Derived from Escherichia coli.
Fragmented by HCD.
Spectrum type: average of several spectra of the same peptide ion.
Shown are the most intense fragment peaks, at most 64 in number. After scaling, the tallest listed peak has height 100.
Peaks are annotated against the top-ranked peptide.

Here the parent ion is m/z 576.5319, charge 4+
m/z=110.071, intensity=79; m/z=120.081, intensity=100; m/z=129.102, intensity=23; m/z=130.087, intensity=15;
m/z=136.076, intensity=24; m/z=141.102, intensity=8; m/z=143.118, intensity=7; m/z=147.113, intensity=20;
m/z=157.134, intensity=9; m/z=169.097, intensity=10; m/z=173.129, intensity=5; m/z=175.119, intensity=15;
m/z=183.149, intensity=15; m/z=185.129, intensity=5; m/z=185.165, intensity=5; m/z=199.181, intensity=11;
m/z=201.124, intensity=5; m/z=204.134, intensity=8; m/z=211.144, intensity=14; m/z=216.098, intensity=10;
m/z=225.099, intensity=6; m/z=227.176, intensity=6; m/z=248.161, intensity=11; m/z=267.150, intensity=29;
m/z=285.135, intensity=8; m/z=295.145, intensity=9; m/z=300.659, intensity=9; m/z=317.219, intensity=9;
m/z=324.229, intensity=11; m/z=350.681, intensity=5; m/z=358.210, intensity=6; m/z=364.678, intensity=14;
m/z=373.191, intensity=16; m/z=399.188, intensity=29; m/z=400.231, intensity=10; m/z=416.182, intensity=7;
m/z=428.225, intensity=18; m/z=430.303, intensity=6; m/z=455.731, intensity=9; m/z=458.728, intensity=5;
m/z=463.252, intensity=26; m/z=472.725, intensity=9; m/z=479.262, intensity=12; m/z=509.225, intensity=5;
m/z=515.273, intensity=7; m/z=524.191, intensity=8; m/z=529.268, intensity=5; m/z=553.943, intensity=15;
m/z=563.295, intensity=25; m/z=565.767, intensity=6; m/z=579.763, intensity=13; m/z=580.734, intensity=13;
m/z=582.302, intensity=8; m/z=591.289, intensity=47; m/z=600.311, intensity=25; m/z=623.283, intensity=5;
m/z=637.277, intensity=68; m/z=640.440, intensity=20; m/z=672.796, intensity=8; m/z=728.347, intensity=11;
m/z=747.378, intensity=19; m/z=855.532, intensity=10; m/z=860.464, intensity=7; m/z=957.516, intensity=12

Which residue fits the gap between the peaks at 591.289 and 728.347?
Delta = 137.058; match: histidine (H) (residue mass 137.059).

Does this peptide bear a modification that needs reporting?
No reportable modification.

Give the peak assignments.
y1 147.113; y2 248.161; y4 463.252; y5 600.311; y5++ 300.659; y6 747.378; y7 860.464; y8 957.516; y8++ 479.262; b4 428.225; b5 591.289; b6 728.347; b6++ 364.678; b7++ 416.182; b8++ 472.725; b9++ 529.268; y1-H2O 129.102; y1-NH3 130.087; y3-H2O 358.210; y5-H2O 582.302; y10-H2O++ 563.295; a4 400.231; internal AP-CO 141.102; internal AP 169.097; internal PL-CO 183.149; internal LI-CO 199.181; internal PL 211.144; internal SQ 216.098; internal HS 225.099; internal LI 227.176; internal FH 285.135; imm(H) 110.071; imm(F) 120.081; imm(Y) 136.076

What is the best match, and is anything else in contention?
RDGVYHCLICDAPLFHSQTK
Certainty: firm

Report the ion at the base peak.
The identity of the m/z 120.081 peak is imm(F): the immonium ion of phenylalanine.

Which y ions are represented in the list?
y1, y2, y4, y5, y6, y7 and y8.